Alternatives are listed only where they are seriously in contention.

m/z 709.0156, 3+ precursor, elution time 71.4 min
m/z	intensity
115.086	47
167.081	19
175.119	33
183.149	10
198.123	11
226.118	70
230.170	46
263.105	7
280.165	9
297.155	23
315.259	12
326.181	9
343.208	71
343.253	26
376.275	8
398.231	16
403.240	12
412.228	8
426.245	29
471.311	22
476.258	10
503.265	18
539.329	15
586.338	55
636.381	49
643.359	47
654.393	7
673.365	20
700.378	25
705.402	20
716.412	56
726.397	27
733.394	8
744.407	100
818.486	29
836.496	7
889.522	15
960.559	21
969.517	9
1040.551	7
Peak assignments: 175.12 y1 | 198.12 internal PQ-CO | 226.12 internal PQ | 230.17 intact tag | 297.16 internal PQA | 315.26 a1 | 326.18 y3-NH3 | 343.21 y3 | 343.25 b1 | 426.25 y4-H3PO4 | 471.31 b2 | 539.33 y5-H3PO4 | 586.34 b3 | 636.38 y6-H3PO4 | 643.36 b4 | 716.41 a5 | 726.40 b5-H2O | 744.41 b5 | 969.52 b7 | 1040.55 b8
Rank 1: [+229.1629]-LQDGTPQAALS[+79.9663]PLT[+79.9663]PAR - near certain, 98%
Molecular formula: C83[13C]4H148N23[15N]O33P2
Monoisotopic mass: 2124.0220 Da
Cleavages seen: 9 of 16
Organism: Homo sapiens
Neutral mass: 2124.025 Da
Order taken from the database: P6-Q7, A9-T14, P15-A16

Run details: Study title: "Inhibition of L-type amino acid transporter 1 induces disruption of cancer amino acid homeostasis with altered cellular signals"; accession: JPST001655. The sample was taken from Homo sapiens. Sample details: material: biliary tract cancer cells; strain: KKU-100; time: 15 min; extract: Fe(III)-IMAC phosphopeptide enrichment. Cleavage enzyme: trypsin. The instrument was Q Exactive.